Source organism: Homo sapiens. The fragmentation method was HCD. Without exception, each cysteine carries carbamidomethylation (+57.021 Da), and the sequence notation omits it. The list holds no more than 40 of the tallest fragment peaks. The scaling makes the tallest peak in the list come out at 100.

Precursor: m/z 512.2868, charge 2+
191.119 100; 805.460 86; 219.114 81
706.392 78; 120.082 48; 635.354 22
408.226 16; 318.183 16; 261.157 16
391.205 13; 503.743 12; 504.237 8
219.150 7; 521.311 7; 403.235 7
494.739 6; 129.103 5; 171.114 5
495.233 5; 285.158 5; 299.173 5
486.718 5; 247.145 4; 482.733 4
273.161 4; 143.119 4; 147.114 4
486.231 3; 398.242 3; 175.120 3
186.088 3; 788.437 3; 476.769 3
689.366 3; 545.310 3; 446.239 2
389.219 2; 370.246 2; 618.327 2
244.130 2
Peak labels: y1 +K = 147.114, y2 +N = 261.157, y3 +F = 408.226, y4 +L = 521.311, y5 +N = 635.354, y6 +A = 706.392, y7 +V = 805.460, y7 2+ = 403.235, y8 2+ +F = 476.769, b2 +AF = 219.114, b3 +V = 318.183, b4 +A = 389.219, y1-H2O = 129.103, y2-NH3 = 244.130, y5-NH3 = 618.327, y6-NH3 = 689.366, y7-NH3 = 788.437, a2 = 191.119, internal-VA-CO = 143.119, internal-VA = 171.114, internal-AN = 186.088, internal-FV-CO = 219.150, internal-FV = 247.145, internal-VAN = 285.158, internal-ANL = 299.173, internal-VANL = 398.242, internal-ANLF = 446.239, immonium F = 120.082
Possible sequences:
  AFVANLFNK - almost certain, 99%
Modified residues: none; Molecular formula: C49H74N12O12; Calculated mass: 1022.5549 Da; Error: +4.0 ppm; Share of listed intensity explained: 89%; Backbone bonds with an ion: 8 of 8; Protein: Plastin-3 (PLS3, P13797); Residues: 368-376; Protein's organism: Homo sapiens; Measured neutral mass: 1022.559 Da; Order not shown by the fragments: none